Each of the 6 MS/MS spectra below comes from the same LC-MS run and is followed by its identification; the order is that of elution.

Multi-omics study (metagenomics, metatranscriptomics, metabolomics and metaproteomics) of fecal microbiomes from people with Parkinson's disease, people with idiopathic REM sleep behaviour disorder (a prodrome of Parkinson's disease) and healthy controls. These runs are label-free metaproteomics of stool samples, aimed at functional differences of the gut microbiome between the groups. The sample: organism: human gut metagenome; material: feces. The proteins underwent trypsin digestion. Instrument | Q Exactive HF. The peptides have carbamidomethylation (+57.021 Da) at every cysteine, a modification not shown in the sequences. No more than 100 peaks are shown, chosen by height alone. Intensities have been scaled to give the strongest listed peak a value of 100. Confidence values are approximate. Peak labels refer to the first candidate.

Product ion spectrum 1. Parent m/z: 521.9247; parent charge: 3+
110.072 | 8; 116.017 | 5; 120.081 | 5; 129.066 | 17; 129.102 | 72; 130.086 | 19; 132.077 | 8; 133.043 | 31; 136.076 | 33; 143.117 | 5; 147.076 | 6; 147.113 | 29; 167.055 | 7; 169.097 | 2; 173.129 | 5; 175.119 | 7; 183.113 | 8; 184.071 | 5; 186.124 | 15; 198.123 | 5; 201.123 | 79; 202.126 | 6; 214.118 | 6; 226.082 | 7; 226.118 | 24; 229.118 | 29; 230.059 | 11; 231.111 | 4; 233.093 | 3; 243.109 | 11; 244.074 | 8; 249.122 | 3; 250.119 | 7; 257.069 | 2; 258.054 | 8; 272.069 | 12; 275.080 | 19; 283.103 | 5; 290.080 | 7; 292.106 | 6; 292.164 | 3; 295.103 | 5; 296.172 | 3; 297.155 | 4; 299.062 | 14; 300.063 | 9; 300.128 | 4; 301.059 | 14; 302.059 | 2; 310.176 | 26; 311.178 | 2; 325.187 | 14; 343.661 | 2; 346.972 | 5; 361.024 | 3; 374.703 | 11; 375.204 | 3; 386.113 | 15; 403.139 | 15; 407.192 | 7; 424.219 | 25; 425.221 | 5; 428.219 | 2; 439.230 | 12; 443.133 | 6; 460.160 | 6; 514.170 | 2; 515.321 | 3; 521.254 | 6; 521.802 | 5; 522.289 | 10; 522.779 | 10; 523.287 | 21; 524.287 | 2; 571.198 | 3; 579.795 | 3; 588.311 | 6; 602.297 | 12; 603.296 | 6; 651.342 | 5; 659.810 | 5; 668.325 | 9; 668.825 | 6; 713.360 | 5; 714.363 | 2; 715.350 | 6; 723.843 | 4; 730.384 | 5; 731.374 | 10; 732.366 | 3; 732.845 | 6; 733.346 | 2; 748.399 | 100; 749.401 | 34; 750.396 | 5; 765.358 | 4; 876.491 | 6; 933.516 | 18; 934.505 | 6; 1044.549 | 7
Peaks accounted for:
  129.10 y1-H2O
  130.09 y1-NH3
  133.04 imm(C(cam))
  136.08 imm(Y)
  147.08 y2-NH3²⁺
  147.11 y1
  186.12 internal-GK
  198.12 internal-PQ-CO
  201.12 a2
  202.13 a2 isotope
  214.12 internal-VN
  226.12 internal-PQ
  229.12 b2
  243.11 internal-NQ
  272.07 internal-EC-H2O
  275.08 internal-CN
  290.08 internal-EC
  292.16 y2-H2O
  300.13 internal-NQG
  310.18 y2
  311.18 y2 isotope
  325.19 internal-PQV
  374.70 y6²⁺
  375.20 y6²⁺ isotope
  403.14 internal-CNQ
  407.19 y3-NH3
  424.22 y3
  425.22 y3 isotope
  439.23 internal-PQVN
  460.16 internal-CNQG
  579.80 y10-NH3²⁺
  588.31 y10²⁺
  602.30 internal-PQVNY
  603.30 internal-PQVNY isotope
  651.34 y5
  659.81 y11-NH3²⁺
  668.33 y11²⁺
  668.83 y11²⁺ isotope
  723.84 y12-H2O²⁺
  731.37 y6-NH3
  732.85 y12²⁺
  733.35 y12²⁺ isotope
  748.40 y6
  749.40 y6 isotope
  876.49 y7
  933.52 y8
  1044.55 y9-NH3
Hits:
1. VECNQGKPQVNYK, 0.99

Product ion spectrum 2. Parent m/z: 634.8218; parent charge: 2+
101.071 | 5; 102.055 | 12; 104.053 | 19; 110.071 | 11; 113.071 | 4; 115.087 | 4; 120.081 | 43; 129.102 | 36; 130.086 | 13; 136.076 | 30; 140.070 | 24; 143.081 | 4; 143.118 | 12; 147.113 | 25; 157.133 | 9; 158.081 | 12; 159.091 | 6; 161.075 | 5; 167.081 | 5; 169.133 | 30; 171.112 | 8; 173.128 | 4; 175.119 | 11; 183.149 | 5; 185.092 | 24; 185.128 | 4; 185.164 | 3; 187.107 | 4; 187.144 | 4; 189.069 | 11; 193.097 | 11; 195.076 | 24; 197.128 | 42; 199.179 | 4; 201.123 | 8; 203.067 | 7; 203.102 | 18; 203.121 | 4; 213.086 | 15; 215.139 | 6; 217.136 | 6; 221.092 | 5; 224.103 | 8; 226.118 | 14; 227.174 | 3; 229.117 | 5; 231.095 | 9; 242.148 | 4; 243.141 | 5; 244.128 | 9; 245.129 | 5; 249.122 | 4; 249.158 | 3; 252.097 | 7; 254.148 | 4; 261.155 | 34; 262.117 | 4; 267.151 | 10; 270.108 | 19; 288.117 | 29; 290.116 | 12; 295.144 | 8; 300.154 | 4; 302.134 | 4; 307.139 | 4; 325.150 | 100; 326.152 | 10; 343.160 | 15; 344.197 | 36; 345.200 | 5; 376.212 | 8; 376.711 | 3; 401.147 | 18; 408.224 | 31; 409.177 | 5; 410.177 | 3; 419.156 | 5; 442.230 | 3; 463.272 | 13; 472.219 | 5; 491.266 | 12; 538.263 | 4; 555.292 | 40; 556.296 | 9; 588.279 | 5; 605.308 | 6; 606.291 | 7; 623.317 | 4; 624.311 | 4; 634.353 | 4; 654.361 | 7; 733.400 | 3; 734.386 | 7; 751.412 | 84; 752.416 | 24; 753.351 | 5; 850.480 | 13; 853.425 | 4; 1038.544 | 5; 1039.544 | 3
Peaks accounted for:
  102.06 a1
  104.05 imm(M)
  120.08 imm(F)
  129.10 y1-H2O
  130.09 y1-NH3
  147.11 y1
  203.10 a2
  213.09 b2-H2O
  231.10 b2
  244.13 y2-NH3
  261.16 y2
  270.11 b3-H2O
  288.12 b3
  290.12 internal-TGM
  344.20 internal-PVF
  345.20 internal-PVF isotope
  376.21 y6²⁺
  376.71 y6²⁺ isotope
  401.15 b4-H2O
  408.22 y3
  419.16 b4
  491.27 y8²⁺
  538.26 y4-NH3
  555.29 y4
  556.30 y4 isotope
  605.31 internal-PVFFN
  654.36 y5
  734.39 y6-NH3
  751.41 y6
  752.42 y6 isotope
  850.48 y7
  1038.54 y9
  1039.54 y9 isotope
Hits:
1. ETGMVPVFFNK, 0.99

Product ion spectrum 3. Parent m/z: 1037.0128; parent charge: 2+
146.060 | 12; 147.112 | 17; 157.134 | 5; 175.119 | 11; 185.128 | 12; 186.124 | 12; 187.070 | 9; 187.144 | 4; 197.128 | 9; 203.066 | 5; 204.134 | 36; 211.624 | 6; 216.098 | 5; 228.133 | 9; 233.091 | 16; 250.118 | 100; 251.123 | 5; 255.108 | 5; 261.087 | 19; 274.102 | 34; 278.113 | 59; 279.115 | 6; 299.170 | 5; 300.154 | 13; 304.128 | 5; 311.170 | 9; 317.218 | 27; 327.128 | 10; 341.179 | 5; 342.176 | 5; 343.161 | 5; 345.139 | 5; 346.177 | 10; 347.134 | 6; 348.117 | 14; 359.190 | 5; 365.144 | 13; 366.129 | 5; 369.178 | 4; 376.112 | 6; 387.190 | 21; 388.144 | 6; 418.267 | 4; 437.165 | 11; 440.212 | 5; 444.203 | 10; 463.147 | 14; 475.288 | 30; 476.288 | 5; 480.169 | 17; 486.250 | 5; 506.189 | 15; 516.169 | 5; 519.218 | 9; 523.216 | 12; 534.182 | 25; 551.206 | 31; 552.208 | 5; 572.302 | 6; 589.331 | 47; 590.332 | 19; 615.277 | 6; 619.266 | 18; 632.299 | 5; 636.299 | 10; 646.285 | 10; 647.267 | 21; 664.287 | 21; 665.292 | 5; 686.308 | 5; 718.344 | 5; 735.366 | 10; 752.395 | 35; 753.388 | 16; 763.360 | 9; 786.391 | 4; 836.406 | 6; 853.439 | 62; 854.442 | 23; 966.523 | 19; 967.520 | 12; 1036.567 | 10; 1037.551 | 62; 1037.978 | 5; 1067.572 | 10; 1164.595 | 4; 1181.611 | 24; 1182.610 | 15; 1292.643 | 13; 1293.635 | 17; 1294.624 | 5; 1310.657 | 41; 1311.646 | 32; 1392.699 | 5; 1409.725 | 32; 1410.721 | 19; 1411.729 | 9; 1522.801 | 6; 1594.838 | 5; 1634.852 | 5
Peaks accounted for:
  147.11 y1
  157.13 internal-AL-CO
  185.13 internal-AL
  186.12 y2-H2O
  187.07 internal-DA
  203.07 internal-SD
  204.13 y2
  216.10 internal-NT
  250.12 a2
  251.12 a2 isotope
  261.09 b2-NH3
  274.10 internal-SDA
  278.11 b2
  279.12 b2 isotope
  300.15 internal-DAL
  317.22 y3
  327.13 internal-ENT-H2O
  343.16 internal-VEN
  345.14 internal-ENT
  347.13 b3-H2O
  348.12 b3-NH3
  365.14 b3
  366.13 internal-YSD
  418.27 y4
  437.17 internal-YSDA
  463.15 b4-NH3
  475.29 y5
  476.29 y5 isotope
  480.17 b4
  523.22 a5
  534.18 b5-NH3
  551.21 b5
  552.21 b5 isotope
  572.30 y6-NH3
  589.33 y6
  590.33 y6 isotope
  636.30 a6
  646.29 b6-H2O
  647.27 b6-NH3
  664.29 b6
  665.29 b6 isotope
  735.37 y7-NH3
  752.40 y7
  753.39 y14-NH3²⁺
  763.36 b7
  836.41 y8-NH3
  853.44 y8
  854.44 y8 isotope
  966.52 y9
  967.52 y9 isotope
  1067.57 y10
  1164.60 y11-NH3
  1181.61 y11
  1182.61 y11 isotope
  1292.64 y12-H2O
  1293.64 y12-NH3
  1310.66 y12
  1392.70 y13-NH3
  1409.73 y13
  1410.72 y13 isotope
  1411.73 y13 2nd isotope
  1522.80 y14
Hits:
1. NYSDALVENTITYNGTIGK, 0.99

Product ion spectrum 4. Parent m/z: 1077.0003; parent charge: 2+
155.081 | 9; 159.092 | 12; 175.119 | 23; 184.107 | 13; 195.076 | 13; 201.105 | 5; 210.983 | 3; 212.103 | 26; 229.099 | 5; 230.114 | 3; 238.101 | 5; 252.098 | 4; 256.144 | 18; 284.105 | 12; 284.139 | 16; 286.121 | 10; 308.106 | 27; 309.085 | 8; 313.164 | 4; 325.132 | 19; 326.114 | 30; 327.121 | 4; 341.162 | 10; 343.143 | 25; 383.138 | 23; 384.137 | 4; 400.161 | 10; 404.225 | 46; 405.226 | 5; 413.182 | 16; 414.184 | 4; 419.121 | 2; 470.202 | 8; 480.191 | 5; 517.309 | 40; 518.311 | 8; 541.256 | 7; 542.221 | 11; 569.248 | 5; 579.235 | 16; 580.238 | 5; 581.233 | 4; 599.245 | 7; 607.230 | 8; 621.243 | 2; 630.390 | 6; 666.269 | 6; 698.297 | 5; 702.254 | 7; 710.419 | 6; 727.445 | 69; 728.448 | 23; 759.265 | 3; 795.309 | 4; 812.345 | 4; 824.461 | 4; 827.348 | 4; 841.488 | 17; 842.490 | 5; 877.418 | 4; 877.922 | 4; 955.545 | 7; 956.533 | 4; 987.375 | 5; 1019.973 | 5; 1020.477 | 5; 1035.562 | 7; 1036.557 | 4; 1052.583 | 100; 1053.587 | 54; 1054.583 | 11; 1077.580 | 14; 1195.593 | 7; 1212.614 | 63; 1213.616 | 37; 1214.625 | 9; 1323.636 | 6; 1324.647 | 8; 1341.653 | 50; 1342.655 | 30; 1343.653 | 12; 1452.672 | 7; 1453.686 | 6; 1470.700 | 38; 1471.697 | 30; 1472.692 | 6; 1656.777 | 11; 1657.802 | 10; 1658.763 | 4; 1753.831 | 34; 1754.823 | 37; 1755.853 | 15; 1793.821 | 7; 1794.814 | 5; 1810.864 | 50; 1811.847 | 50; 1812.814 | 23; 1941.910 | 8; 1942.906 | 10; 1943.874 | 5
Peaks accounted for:
  155.08 internal-GP
  159.09 imm(W)
  175.12 y1
  184.11 a2
  195.08 b2-NH3
  201.11 internal-PM-CO
  212.10 b2
  229.10 internal-PM
  230.11 internal-TQ
  256.14 internal-PW-CO
  284.14 internal-PW
  286.12 internal-PMG
  325.13 b3-H2O
  326.11 b3-NH3
  341.16 internal-GPW
  343.14 b3
  383.14 b4-NH3
  400.16 b4
  404.23 y3
  405.23 y3 isotope
  413.18 internal-PWE
  414.18 internal-PWE isotope
  419.12 internal-EEC
  470.20 internal-GPWE
  480.19 b5-NH3
  517.31 y4
  518.31 y4 isotope
  542.22 internal-PWEE
  630.39 y5
  666.27 b6-NH3
  698.30 internal-PMGPWE
  702.25 internal-PWEEC
  710.42 y6-NH3
  727.45 y6
  728.45 y6 isotope
  795.31 b7-NH3
  812.35 b7
  824.46 y7-NH3
  841.49 y7
  842.49 y7 isotope
  877.42 y14²⁺
  877.92 y14²⁺ isotope
  1019.97 y17²⁺
  1020.48 y17²⁺ isotope
  1035.56 y9-NH3
  1036.56 y9-NH3 isotope
  1052.58 y9
  1053.59 y9 isotope
  1054.58 y9 2nd isotope
  1195.59 y10-NH3
  1212.61 y10
  1213.62 y10 isotope
  1214.63 y10 2nd isotope
  1323.64 y11-H2O
  1324.65 y11-H2O isotope
  1341.65 y11
  1342.66 y11 isotope
  1343.65 y11 2nd isotope
  1470.70 y12
  1471.70 y12 isotope
  1472.69 y12 2nd isotope
  1656.78 y13
  1753.83 y14
  1754.82 y14 isotope
  1793.82 y15-NH3
  1794.81 y15-NH3 isotope
  1810.86 y15
Hits:
1. NPMGPWEECPNNPILTQR, 0.99

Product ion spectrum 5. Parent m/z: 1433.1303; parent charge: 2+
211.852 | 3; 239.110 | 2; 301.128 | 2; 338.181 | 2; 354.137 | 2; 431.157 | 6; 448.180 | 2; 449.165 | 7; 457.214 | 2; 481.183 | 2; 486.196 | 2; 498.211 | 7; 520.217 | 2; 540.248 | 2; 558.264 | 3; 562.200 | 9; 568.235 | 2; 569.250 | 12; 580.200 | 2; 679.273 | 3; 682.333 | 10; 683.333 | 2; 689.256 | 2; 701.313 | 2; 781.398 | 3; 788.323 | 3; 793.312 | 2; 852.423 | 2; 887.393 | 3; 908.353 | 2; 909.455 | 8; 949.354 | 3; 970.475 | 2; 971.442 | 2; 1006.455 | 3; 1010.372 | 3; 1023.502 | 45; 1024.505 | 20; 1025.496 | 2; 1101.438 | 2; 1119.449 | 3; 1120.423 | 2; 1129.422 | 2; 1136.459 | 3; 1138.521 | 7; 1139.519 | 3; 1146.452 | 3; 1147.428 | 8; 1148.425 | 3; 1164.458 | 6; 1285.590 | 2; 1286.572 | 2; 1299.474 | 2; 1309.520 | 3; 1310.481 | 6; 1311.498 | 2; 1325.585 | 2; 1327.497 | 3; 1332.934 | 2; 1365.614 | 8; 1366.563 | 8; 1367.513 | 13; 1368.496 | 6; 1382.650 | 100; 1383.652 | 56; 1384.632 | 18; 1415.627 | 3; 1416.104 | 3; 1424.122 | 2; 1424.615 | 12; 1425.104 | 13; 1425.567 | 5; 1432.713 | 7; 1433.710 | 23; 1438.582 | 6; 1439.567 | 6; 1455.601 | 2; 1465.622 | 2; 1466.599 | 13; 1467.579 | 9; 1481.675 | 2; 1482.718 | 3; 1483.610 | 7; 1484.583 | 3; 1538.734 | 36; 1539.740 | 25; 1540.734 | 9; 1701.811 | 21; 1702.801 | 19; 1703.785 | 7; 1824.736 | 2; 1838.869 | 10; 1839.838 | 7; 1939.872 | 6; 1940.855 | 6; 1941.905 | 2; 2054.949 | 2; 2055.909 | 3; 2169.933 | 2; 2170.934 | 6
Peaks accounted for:
  301.13 internal-HY
  338.18 y2
  354.14 internal-DTH
  448.18 b4-H2O
  449.17 b4-NH3
  481.18 y3-NH3
  498.21 y3
  569.25 y4
  580.20 b5-NH3
  679.27 b6-NH3
  682.33 y5
  683.33 y5 isotope
  781.40 y6
  793.31 b7-H2O
  852.42 y7
  908.35 b8-H2O
  909.46 y8
  1010.37 b9-NH3
  1023.50 y9
  1024.51 y9 isotope
  1136.46 a10
  1138.52 y10
  1139.52 y10 isotope
  1146.45 b10-H2O
  1147.43 b10-NH3
  1148.43 b10-NH3 isotope
  1164.46 b10
  1285.59 y11
  1309.52 b11-H2O
  1310.48 b11-NH3
  1325.59 y23²⁺
  1365.61 y12-NH3
  1367.51 b12-NH3
  1382.65 y12
  1383.65 y12 isotope
  1424.12 p-H2O²⁺
  1424.62 p-NH3²⁺
  1465.62 b13-H2O
  1466.60 b13-NH3
  1483.61 b13
  1538.73 y14
  1539.74 y14 isotope
  1540.73 y14 2nd isotope
  1701.81 y15
  1702.80 y15 isotope
  1824.74 b16-H2O
  1838.87 y16
  2054.95 y18
  2169.93 y19
Hits:
1. QSYSMVDDTHYGVPFDNGAVIACYR, 0.99

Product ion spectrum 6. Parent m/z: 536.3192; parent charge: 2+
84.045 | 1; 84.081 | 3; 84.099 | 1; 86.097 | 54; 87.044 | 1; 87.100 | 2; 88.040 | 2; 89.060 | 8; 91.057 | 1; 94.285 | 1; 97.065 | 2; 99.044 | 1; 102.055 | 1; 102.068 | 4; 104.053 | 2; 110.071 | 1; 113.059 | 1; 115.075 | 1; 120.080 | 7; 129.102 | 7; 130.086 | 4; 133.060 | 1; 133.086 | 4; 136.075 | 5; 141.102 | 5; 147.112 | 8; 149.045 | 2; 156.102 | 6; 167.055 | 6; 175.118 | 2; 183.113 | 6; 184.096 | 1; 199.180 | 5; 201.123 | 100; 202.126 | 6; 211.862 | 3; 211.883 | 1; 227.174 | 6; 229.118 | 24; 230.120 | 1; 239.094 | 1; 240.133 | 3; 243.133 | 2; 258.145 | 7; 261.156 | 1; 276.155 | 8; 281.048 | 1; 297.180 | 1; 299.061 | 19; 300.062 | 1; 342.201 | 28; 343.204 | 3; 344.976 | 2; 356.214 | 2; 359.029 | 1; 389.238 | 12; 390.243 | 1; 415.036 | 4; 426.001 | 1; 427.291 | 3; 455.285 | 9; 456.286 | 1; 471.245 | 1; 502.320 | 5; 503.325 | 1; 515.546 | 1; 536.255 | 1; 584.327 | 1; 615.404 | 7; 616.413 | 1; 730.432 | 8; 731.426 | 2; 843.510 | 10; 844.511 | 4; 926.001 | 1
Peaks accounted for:
  84.05 imm(E-H2O)
  84.08 imm(K-NH3)
  86.10 imm(L/I)
  87.10 imm(L/I) isotope
  88.04 a1
  102.06 imm(E)
  129.10 y1-H2O
  130.09 y1-NH3
  147.11 y1
  199.18 internal-IL-CO
  201.12 a2
  202.13 a2 isotope
  227.17 internal-IL
  229.12 b2
  230.12 b2 isotope
  243.13 internal-LE
  258.15 y2-H2O
  276.16 y2
  342.20 b3
  343.20 b3 isotope
  356.21 internal-LLE
  389.24 y3
  390.24 y3 isotope
  455.29 internal-ILDL
  456.29 internal-ILDL isotope
  502.32 y4
  503.33 y4 isotope
  615.40 y5
  730.43 y6
  843.51 y7
  844.51 y7 isotope
Hits:
1. DILDLLLEK, 0.99